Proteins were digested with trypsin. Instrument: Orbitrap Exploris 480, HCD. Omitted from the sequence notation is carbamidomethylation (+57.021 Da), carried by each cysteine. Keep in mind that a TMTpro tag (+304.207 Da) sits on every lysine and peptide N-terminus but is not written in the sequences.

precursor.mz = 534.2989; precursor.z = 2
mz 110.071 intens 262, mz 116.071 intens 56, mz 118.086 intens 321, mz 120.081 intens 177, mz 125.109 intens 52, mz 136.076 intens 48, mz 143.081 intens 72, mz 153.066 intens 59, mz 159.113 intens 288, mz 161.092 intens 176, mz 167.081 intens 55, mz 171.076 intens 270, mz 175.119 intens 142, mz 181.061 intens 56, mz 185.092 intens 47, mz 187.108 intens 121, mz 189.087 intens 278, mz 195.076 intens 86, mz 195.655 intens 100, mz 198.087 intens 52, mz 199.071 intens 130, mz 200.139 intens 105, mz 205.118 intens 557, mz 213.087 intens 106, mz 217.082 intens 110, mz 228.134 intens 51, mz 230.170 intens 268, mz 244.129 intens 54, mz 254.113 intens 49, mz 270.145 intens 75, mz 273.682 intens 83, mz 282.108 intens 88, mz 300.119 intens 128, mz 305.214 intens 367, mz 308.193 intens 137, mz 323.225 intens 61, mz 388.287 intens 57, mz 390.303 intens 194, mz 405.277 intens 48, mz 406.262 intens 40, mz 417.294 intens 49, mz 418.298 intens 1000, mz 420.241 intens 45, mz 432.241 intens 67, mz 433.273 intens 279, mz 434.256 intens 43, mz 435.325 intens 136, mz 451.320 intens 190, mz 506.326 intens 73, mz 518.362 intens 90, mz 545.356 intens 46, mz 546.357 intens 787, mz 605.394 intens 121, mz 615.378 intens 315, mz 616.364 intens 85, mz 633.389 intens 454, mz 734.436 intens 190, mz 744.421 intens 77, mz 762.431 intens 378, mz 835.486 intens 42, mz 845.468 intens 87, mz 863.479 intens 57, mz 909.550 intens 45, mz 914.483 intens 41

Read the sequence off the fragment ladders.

The precursor at m/z 534.2989 with charge 2+ has a neutral mass of 1066.583 Da.

b fragments, read from the N-terminus, starting with one proton (1.007):
b1 418.298: +417.291 = L/I with the terminal +304.21
b2 546.357: +128.059 = Q
b3 633.389: +87.032 = S
b4 762.431: +129.042 = E
b5 863.479: +101.048 = T
Subtracting water and the last b ion from MH+: 186.10 = a mass that would fit S + V

So far the sequence reads LQSET[gap 186.10], with masses in place of the unread parts. Any L could be I.

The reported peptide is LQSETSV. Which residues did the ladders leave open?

186.10: SV, 186.100 by calculation
The peptide's calculated mass is 1066.583 Da.

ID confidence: 0.99
Annotated peaks: y1 = 118.09 | int. TS-CO = 161.09 | int. TS-H2O = 171.08 | y2-H2O = 187.11 | int. TS = 189.09 | int. SE-H2O = 199.07 | y2 = 205.12 | int. SE = 217.08 | intact tag = 305.21 | a1 = 390.30 | b1 = 418.30 | a2 = 518.36 | b2 = 546.36 | a3 = 605.39 | b3-H2O = 615.38 | b3-NH3 = 616.36 | b3 = 633.39 | a4 = 734.44 | b4-H2O = 744.42 | b4 = 762.43 | a5 = 835.49 | b5-H2O = 845.47 | b5 = 863.48